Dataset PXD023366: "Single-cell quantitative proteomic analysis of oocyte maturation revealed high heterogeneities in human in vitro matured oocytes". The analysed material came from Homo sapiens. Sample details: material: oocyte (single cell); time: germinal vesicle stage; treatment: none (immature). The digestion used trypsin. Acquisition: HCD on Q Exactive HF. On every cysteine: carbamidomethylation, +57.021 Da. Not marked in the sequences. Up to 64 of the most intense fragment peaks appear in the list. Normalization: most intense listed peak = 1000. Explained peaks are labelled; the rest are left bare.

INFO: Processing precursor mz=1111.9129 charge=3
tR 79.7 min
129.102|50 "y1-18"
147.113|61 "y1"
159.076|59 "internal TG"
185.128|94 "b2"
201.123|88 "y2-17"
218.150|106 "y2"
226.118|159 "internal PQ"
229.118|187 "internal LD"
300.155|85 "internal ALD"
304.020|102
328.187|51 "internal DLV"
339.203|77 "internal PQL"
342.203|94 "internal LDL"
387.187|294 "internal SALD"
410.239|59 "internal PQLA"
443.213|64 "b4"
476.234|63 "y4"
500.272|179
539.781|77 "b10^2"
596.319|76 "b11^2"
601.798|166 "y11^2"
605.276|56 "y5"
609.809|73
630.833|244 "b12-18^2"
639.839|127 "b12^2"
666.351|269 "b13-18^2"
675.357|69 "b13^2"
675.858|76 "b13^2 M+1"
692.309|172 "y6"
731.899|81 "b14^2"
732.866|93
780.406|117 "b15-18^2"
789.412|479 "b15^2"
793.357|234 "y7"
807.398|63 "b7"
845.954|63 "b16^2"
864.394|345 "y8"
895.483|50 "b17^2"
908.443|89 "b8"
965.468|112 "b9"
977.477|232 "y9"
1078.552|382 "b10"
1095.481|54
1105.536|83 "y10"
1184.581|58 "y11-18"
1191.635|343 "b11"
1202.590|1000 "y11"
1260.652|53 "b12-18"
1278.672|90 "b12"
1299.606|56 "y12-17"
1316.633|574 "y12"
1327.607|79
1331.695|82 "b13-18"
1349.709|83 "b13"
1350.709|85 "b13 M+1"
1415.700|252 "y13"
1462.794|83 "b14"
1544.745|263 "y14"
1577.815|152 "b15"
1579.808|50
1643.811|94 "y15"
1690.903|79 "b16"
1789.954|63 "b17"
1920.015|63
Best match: IAEEIHNTGLLSALDLVEVNPQLATSEEEAK (confidence 0.99)
Modified residues: none; Formula: C144H237N37O53; Matched intensity: 93%; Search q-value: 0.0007; Source protein: Arginase-2, mitochondrial (ARG2, P78540); Termini: one end was not made by the enzyme; Residues the ladder does not order: I1-A2, I5-N7